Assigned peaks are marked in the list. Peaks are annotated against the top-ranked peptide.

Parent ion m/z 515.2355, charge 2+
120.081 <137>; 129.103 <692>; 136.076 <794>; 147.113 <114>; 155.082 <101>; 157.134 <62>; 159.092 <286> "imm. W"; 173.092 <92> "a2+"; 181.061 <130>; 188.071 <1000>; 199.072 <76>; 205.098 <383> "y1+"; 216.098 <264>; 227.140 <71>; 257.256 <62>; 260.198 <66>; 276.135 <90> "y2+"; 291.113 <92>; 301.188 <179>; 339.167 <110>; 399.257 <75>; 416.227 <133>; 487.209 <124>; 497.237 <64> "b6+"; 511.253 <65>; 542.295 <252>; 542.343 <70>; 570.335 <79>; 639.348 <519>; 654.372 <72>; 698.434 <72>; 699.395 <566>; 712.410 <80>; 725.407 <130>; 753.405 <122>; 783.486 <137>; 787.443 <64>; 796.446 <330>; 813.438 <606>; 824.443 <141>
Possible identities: {"AEGPAAQEAW": "fairly confident, 90%"}
Mods: none | Share of listed intensity explained: 11% | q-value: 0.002 | Source protein: Sesquipedalian-2 (PHETA2, Q6ICB4) | Location: 103-112 | Measured neutral mass: 1028.456 Da | Residues the ladder does not order: A1-A6, Q7-E8

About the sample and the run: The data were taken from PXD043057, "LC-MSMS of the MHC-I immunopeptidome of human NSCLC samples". The sample derives from Homo sapiens. Sample conditions: material: lung tumor tissue; clinical group: non-small cell lung carcinoma; extract: MHC class I immunoprecipitation (W6/32), eluted peptides. The peptides were analyzed without enzymatic digestion. Recorded on orbitrap.